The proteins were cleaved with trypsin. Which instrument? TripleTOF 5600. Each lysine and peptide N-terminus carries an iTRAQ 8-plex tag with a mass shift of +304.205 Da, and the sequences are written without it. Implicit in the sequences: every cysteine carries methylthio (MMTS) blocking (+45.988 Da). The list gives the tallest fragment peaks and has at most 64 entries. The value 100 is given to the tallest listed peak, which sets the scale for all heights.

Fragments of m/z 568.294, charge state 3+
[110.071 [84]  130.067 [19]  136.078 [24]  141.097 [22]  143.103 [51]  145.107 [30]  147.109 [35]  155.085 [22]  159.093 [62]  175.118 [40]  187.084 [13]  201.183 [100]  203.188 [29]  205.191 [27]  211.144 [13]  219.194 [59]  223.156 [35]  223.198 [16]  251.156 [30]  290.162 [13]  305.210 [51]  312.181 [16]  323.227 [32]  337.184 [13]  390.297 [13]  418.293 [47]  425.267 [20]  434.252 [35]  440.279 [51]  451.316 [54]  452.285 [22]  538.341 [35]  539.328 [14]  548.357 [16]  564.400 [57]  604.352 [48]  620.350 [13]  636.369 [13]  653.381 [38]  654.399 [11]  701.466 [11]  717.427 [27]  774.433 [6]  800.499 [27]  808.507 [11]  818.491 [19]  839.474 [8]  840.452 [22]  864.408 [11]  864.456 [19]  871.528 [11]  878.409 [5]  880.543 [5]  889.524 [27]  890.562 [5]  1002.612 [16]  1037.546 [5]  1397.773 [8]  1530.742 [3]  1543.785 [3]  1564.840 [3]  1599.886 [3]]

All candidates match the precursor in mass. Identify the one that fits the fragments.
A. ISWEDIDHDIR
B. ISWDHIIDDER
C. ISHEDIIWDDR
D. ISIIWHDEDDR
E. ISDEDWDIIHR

Best fit: E
The b and y ions that match come to 2 for A, 2 for B, 2 for C, 2 for D and 8 for E.

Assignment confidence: 99%
Annotation: imm. H 110.071 | imm. W 159.093 | intact tag 305.210 | b1 418.293 | y1 175.118 | y5 653.381 | y4 538.341 | y3 425.267 | y2 312.181 | b3 620.350 | a1 390.297 | b5 864.408